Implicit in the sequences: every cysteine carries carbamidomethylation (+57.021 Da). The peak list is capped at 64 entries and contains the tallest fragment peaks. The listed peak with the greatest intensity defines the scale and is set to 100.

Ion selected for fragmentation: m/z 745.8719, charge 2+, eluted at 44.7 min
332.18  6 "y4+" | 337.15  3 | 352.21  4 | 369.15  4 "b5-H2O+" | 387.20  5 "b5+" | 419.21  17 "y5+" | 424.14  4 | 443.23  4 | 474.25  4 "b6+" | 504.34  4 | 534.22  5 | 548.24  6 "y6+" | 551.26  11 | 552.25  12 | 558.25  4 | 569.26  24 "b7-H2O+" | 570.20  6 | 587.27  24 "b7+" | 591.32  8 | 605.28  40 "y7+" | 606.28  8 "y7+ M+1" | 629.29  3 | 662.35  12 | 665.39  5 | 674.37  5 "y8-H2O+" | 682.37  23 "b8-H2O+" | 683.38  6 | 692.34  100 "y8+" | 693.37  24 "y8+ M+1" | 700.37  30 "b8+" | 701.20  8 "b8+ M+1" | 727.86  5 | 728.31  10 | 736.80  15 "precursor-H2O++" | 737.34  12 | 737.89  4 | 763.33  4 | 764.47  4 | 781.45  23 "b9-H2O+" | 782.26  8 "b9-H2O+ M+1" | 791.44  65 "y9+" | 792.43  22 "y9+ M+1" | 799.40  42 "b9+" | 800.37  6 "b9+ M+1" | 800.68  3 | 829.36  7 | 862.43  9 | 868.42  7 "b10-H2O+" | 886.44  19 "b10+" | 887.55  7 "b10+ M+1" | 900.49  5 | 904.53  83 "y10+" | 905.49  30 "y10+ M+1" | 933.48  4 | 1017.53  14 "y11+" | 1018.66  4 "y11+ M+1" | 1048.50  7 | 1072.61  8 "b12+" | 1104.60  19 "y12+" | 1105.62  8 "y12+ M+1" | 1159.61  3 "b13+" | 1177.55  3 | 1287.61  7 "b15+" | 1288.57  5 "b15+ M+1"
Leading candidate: GGGSQSILVSGESGAGK
Confidence: confident, 99%
Calculated monoisotopic mass: 1489.7372 Da
Matched intensity: 81%
Backbone bonds with an ion: 10 of 16
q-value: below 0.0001
Taxon: Prymnesium parvum
Order taken from the database: G1-Q5, G14-A15, G16-K17

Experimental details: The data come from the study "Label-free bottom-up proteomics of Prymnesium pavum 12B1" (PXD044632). Sample: Prymnesium parvum. Sample conditions: strain: 12B1; material: lyophilized cell pellet; extract: tryptic peptides (urea/SDS lysate). Digestion was done with trypsin. The mass spectrometer used was Orbitrap Fusion, with CID as the fragmentation method. Fragment tolerance: 0.5 m/z.